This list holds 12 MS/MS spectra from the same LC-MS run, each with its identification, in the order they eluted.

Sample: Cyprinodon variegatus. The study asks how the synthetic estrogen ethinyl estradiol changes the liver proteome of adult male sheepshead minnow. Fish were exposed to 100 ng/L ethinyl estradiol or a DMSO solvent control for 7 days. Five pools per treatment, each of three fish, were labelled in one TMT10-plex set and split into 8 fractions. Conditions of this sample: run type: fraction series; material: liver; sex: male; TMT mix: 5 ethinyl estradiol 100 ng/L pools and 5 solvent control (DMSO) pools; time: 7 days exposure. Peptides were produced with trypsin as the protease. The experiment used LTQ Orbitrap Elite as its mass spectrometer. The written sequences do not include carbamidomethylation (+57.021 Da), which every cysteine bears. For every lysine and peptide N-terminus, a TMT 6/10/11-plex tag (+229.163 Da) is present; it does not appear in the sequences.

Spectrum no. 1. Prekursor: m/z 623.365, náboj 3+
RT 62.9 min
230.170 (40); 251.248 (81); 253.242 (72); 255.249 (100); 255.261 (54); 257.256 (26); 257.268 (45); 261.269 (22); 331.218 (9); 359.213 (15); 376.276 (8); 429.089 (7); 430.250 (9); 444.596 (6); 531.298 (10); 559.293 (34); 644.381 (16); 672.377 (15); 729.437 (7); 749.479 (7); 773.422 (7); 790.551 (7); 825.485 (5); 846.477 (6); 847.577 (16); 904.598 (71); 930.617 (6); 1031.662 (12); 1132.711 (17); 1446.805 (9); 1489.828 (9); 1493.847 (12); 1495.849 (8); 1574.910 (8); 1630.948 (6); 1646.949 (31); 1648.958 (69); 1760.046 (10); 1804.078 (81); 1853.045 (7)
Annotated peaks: 376.276: y1; 790.551: y3; 847.577: y4; 359.213: b1; 430.250: b2; 559.293: b3; 672.377: b4; 773.422: b5; 930.617: y5-64; 1031.662: y6-64; 1132.711: y7-64; 331.218: a1; 531.298: a3; 644.381: a4; 230.170: intact tag
Peptide matches:
1) EAEITTM(ox)GGKK: 0.90
Mods: oxidation on M7; Elemental formula: C72[13C]12H145N16[15N]3O25S; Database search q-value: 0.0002; Protein's organism: Cyprinodon variegatus; Neutral mass: 1867.073 Da; Order not fixed by the main ion series: T6-M7, G9-K10

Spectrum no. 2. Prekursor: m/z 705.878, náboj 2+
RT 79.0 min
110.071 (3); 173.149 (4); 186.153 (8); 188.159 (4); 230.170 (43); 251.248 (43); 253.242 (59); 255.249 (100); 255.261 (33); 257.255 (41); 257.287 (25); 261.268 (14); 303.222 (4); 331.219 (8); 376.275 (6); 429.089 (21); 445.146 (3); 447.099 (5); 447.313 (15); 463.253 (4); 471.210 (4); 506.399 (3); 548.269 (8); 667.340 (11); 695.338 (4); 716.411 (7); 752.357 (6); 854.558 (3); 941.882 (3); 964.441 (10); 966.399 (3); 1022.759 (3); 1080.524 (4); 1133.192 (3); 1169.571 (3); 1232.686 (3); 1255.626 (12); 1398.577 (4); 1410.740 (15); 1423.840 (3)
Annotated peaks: 376.275: y1; 447.313: y2; 716.411: y5; 1080.524: y8; 331.219: b1; 548.269: b3; 695.338: b4; 752.357: b5; 964.441: b7; 303.222: a1; 463.253: a2; 667.340: a4; 1410.740: prec; 230.170: intact tag
Peptide matches:
1) TCGFGPDAK: 0.90
Mods: only the fixed ones; Elemental formula: C56[13C]8H101N13[15N]2O18S; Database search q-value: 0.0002; Protein's organism: Cyprinodon variegatus; Neutral mass: 1409.741 Da; Order not fixed by the main ion series: C2-G3, P6-D7

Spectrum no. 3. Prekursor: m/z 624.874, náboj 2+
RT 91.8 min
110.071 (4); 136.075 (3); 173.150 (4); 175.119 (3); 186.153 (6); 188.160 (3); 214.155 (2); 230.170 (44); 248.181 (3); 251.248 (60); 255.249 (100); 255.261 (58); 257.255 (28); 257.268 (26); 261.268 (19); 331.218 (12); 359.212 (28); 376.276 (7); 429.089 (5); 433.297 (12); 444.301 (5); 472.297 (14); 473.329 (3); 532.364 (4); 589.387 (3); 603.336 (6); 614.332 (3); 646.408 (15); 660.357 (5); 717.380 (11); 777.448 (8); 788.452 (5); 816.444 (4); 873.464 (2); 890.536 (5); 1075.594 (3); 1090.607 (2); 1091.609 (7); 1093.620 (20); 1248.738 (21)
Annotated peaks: 376.276: y1; 433.297: y2; 532.364: y3; 589.387: y4; 646.408: y5; 777.448: y6; 890.536: y7; 359.212: b1; 472.297: b2; 603.336: b3; 660.357: b4; 717.380: b5; 816.444: b6; 873.464: b7; 331.218: a1; 444.301: a2; 788.452: a6; 1248.738: prec; 230.170: intact tag
Peptide matches:
1) ELMGGVGK: 0.99
Mods: only the fixed ones; Elemental formula: C49[13C]8H99N11[15N]2O15S; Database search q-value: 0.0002; Protein's organism: Cyprinodon variegatus; Neutral mass: 1247.733 Da; Order not fixed by the main ion series: none

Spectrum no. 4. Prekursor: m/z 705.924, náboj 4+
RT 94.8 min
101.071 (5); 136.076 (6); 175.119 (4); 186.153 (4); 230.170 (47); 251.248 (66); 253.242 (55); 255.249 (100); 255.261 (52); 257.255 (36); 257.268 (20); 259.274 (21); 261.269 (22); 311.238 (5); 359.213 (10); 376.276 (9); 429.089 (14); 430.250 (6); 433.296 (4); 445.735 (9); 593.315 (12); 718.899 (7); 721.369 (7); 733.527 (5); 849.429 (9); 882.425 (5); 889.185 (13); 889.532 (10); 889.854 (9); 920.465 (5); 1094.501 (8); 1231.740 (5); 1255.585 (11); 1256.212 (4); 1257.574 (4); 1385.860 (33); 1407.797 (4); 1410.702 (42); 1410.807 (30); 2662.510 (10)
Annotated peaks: 376.276: y1; 733.527: y2; 1385.860: y8; 1231.740: y16^2+; 359.213: b1; 430.250: b2; 593.315: b3; 721.369: b4; 849.429: b5; 920.465: b6; 101.071: Imm-Q; 136.076: Imm-Y; 230.170: intact tag
Peptide matches:
1) EAYQQATGKPLEAELKK: 0.90
Mods: only the fixed ones; Elemental formula: C116[13C]16H218N26[15N]4O36; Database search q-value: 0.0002; Protein's organism: Cyprinodon variegatus; Neutral mass: 2819.667 Da; Order not fixed by the main ion series: T7-K9, P10-L15

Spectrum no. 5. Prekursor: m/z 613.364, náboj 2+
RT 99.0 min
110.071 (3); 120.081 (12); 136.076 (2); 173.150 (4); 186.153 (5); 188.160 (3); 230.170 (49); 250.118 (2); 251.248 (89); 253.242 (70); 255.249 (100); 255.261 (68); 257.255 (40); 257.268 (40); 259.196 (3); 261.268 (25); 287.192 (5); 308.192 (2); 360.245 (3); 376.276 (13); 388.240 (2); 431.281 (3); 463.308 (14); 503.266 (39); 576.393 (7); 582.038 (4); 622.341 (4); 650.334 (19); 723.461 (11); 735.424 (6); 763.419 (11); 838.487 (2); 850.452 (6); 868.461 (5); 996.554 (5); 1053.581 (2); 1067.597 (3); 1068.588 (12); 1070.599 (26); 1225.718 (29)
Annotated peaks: 376.276: y1; 463.308: y2; 576.393: y3; 723.461: y4; 838.487: y5; 287.192: b1; 388.240: b2; 503.266: b3; 650.334: b4; 763.419: b5; 850.452: b6; 259.196: a1; 360.245: a2; 622.341: a4; 735.424: a5; 1225.718: prec; 120.081: Imm-F; 230.170: intact tag
Peptide matches:
1) GTDFLSK: 0.99
Mods: only the fixed ones; Elemental formula: C50[13C]8H94N10[15N]2O16; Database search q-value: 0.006; Protein's organism: Cyprinodon variegatus; Neutral mass: 1224.713 Da; Order not fixed by the main ion series: none

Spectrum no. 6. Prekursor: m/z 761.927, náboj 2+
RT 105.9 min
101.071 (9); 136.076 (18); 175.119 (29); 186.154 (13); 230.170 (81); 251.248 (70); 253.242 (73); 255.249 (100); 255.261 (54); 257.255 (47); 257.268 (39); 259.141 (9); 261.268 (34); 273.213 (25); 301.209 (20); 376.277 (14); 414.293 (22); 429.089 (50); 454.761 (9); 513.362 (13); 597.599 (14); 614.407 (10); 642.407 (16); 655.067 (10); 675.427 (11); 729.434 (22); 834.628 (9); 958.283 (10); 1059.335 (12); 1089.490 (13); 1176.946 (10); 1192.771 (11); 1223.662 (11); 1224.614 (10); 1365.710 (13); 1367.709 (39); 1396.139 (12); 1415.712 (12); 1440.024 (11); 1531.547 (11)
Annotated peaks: 175.119: y1; 301.209: b1; 414.293: b2; 513.362: b3; 642.407: b4; 729.434: b5; 259.141: y2-17; 273.213: a1; 614.407: a4; 101.071: Imm-Q; 136.076: Imm-Y; 230.170: intact tag
Peptide matches:
1) ALVESYQNLTR: 0.99
Mods: only the fixed ones; Elemental formula: C64[13C]4H112N17[15N]O21; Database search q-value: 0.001; Neutral mass: 1521.839 Da; Order not fixed by the main ion series: Y6-T10

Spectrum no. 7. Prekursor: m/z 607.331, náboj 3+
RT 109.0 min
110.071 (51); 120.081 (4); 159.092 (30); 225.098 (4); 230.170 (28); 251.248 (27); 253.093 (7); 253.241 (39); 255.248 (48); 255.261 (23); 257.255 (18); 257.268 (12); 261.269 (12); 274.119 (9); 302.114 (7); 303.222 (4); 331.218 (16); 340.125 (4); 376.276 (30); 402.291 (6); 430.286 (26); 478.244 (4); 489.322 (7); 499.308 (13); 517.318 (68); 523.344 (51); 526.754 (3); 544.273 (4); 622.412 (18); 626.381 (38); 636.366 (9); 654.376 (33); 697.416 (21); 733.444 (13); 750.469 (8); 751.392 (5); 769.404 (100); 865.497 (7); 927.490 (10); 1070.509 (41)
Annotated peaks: 376.276: y1; 523.344: y2; 622.412: y3; 750.469: y4; 865.497: y5; 331.218: b1; 430.286: b2; 517.318: b3; 654.376: b4; 769.404: b5; 478.244: b6^2+; 1070.509: b7; 733.444: y4-17; 499.308: b3-18; 636.366: b4-18; 751.392: b5-18; 526.754: b7-18^2+; 303.222: a1; 402.291: a2; 489.322: a3; 626.381: a4; 225.098: int(SH); 253.093: int(HD); 274.119: int(DW-28); 302.114: int(DW); 340.125: int(SHD); 110.071: Imm-H; 120.081: Imm-F; 159.092: Imm-W; 230.170: intact tag
Peptide matches:
1) TVSHDWDQVFK: 0.99
Mods: only the fixed ones; Elemental formula: C78[13C]8H128N18[15N]2O23; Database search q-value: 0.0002; Neutral mass: 1818.971 Da; Order not fixed by the main ion series: none

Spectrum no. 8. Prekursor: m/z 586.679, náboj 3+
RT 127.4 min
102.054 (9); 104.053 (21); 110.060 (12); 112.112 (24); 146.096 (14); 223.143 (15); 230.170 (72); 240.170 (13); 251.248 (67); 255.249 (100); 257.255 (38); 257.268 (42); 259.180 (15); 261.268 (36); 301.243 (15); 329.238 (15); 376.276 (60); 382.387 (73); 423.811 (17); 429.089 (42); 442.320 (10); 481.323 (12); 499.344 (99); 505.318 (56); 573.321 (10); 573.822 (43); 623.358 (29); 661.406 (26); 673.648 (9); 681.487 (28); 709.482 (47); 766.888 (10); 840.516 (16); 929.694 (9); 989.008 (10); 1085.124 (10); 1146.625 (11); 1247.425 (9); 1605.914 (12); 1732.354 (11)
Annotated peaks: 376.276: y1; 505.318: y2; 661.406: y4; 329.238: b1; 442.320: b2; 499.344: b3; 709.482: b5; 840.516: b6; 301.243: a1; 681.487: a5; 102.054: Imm-E; 104.053: Imm-M; 230.170: intact tag
Peptide matches:
1) VLGPIMEQGVEK: 0.99
Mods: only the fixed ones; Elemental formula: C73[13C]8H138N16[15N]2O22S; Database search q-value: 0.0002; Protein's organism: Cyprinodon variegatus; Neutral mass: 1757.015 Da; Order not fixed by the main ion series: P4-I5, E7-Q8, G9-V10

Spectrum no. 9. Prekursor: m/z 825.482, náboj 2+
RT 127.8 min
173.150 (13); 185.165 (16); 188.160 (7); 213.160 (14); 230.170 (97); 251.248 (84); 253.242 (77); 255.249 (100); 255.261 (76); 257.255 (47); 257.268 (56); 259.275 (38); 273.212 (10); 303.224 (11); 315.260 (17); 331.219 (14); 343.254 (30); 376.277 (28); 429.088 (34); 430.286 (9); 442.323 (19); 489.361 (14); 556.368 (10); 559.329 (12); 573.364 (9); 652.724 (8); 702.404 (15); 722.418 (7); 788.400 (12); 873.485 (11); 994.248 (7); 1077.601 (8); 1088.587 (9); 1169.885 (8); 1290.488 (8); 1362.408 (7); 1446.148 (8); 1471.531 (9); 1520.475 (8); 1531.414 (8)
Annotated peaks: 376.277: y1; 1077.601: y8; 343.254: b1; 442.323: b2; 573.364: b3; 702.404: b4; 1088.587: b8; 315.260: a1; 230.170: intact tag
Peptide matches:
1) LVMELSGESVK: 0.90
Mods: only the fixed ones; Elemental formula: C67[13C]8H130N14[15N]2O22S; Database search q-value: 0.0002; Protein's organism: Cyprinodon variegatus; Neutral mass: 1648.949 Da; Order not fixed by the main ion series: L5-E8, S9-V10

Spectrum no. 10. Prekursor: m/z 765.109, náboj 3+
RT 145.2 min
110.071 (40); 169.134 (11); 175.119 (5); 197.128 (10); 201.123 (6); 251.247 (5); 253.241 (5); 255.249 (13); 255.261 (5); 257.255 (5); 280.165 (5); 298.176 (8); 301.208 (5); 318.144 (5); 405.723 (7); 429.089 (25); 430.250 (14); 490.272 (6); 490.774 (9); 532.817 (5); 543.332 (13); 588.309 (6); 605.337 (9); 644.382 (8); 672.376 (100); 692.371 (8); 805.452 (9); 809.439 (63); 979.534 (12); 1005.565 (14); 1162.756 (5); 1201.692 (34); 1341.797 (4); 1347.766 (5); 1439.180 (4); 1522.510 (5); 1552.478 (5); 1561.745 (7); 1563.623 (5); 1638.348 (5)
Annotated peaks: 175.119: y1; 605.337: y5; 692.371: y6; 805.452: y7; 1005.565: y9; 1201.692: y11; 301.208: b1; 430.250: b2; 543.332: b3; 672.376: b4; 809.439: b5; 979.534: b7; 490.272: b7^2+; 588.309: y5-17; 644.382: a4; 169.134: int(PV-28); 197.128: int(PV); 201.123: int(VT); 280.165: int(PVT-18); 298.176: int(PVT); 318.144: int(PGY); 110.071: Imm-H
Peptide matches:
1) AEIEHLGIPVTVISPGYIR: 0.99
Mods: only the fixed ones; Elemental formula: C103[13C]4H174N25[15N]O29; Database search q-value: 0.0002; Protein's organism: Cyprinodon variegatus; Neutral mass: 2292.305 Da; Order not fixed by the main ion series: L6-G7, P9-V10, T11-V12, P15-I18

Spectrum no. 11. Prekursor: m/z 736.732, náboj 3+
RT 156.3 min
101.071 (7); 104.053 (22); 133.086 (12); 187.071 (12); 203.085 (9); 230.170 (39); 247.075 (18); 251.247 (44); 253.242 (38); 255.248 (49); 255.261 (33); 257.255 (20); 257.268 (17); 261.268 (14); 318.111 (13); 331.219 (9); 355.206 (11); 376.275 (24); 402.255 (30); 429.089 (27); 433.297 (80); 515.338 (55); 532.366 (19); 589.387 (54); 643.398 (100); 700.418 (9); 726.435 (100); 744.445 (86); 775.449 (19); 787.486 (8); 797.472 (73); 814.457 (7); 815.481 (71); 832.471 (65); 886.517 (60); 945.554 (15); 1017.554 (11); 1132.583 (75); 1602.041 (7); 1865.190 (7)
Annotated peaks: 376.275: y1; 433.297: y2; 532.366: y3; 589.387: y4; 775.449: y6; 832.471: y7; 945.554: y8; 331.219: b1; 402.255: b2; 515.338: b3; 643.398: b4; 744.445: b5; 815.481: b6; 886.517: b7; 1017.554: b8; 1132.583: b9; 700.418: y5-18; 814.457: y7-18; 726.435: b5-18; 797.472: b6-18; 787.486: a6; 187.071: int(GE); 203.085: int(AM); 247.075: int(MD); 318.111: int(AMD); 101.071: Imm-Q; 104.053: Imm-M; 230.170: intact tag
Peptide matches:
1) TAIQTAAMDMLGGEGVGK: 0.99
Mods: only the fixed ones; Elemental formula: C88[13C]8H164N22[15N]2O30S2; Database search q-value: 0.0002; Neutral mass: 2207.174 Da; Order not fixed by the main ion series: G13-E14

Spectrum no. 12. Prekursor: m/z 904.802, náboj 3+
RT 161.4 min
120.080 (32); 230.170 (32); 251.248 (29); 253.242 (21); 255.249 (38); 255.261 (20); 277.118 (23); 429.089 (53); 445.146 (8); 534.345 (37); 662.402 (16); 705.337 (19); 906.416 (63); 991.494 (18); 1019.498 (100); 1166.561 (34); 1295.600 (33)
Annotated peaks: 534.345: y3; 662.402: y4; 705.337: b4; 906.416: b7; 1019.498: b8; 1166.561: b9; 1295.600: b10; 277.118: int(FE); 120.080: Imm-F; 230.170: intact tag
Peptide matches:
1) WSSDGSGLFEIAEASGVQQGTK: 0.90
Mods: only the fixed ones; Elemental formula: C113[13C]8H188N28[15N]2O40; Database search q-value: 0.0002; Protein's organism: Cyprinodon variegatus; Neutral mass: 2711.384 Da; Order not fixed by the main ion series: W1-D4, G5-G7, I11-Q18, G20-K22